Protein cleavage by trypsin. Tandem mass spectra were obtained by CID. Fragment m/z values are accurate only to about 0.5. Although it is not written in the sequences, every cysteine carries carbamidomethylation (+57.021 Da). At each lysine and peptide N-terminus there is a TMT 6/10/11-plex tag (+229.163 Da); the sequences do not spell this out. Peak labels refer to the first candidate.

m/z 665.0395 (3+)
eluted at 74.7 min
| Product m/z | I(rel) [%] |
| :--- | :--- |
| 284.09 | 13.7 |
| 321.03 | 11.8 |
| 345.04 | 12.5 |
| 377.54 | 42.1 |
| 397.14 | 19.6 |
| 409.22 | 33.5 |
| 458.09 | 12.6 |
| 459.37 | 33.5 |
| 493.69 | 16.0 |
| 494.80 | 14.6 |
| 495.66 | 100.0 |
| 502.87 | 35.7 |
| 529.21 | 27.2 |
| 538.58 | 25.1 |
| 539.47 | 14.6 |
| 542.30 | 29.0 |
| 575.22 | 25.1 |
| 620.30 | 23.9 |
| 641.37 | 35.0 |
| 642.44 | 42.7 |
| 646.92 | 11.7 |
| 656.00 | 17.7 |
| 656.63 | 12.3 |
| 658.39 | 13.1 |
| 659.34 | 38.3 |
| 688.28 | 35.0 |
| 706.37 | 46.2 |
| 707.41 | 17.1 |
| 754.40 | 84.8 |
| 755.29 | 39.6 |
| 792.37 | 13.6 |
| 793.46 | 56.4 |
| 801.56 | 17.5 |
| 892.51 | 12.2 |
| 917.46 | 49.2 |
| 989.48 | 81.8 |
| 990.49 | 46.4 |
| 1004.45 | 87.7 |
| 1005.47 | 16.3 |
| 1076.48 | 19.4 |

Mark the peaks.
409.22 is y3 +PHR, 706.37 is y6 +PLS, 793.46 is y7 +S, 892.51 is y8 +V, 989.48 is y9 +P, 495.66 is y9²⁺, 1076.48 is y10 +S, 538.58 is y10²⁺, 620.30 is y11²⁺ +Y, 542.30 is b3 +SPQ, 641.37 is b4 +V, 754.40 is b5 +L, 917.46 is b6 +Y, 1004.45 is b7 +S, 397.14 is y7²⁺ or b2-NH3, 659.34 is prec-H2O³⁺, 707.41 is y6+i, 755.29 is b5+i, 990.49 is y9+i, 1005.47 is b7+i

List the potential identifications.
{"SPQVLYSPVSPLSPHR": "secure"}

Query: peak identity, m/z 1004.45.
The annotation at m/z 1004.45 is b7, which stands for the first 7 residues (SPQVLYS), charge 1+.

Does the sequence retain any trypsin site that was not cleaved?
No missed sites.

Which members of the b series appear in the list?
b3, b4, b5, b6 and b7.